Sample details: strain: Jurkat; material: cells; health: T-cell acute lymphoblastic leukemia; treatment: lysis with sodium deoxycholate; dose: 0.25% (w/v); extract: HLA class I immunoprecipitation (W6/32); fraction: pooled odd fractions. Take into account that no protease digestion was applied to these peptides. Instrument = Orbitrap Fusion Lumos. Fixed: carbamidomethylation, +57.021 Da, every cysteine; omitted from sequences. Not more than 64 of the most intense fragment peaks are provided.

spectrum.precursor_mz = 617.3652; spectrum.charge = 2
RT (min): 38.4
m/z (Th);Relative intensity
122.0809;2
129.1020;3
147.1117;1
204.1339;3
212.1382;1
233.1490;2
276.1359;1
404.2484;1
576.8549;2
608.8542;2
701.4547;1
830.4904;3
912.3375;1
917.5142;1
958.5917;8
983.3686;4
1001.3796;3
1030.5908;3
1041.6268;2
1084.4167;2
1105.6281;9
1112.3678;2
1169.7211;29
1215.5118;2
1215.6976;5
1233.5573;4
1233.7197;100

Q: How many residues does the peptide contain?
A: Its length is 11 residues.

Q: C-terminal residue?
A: Lysine (K)

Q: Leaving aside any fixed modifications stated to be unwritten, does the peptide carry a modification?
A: Yes (oxidation on M2).

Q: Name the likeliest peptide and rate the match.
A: KM[+15.9949]KEALLSIGK
Estimated confidence: 99%

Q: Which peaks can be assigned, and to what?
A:
y1-H2O 129.1020
y1 147.1117
y2 204.1339
b2-CH4SO 212.1382
b2 276.1359
y4 404.2484
parent-NH3++ 608.8542
y7 701.4547
b7 830.4904
b8 917.5142
y9 958.5917
b9 1030.5908
y10-CH4SO 1041.6268
y10 1105.6281
parent 1233.7197

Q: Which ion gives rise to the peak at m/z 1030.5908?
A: The signal at m/z 1030.5908 is annotated b9: the first 9 residues (KMKEALLSI), charge 1+.

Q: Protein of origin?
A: Protein FAM136A (FAM136A, Q96C01), residues 128 to 138.

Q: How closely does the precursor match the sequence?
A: The expected m/z is 617.3654, making the error -0.3 ppm.

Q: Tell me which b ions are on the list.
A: b2, b7, b8 and b9.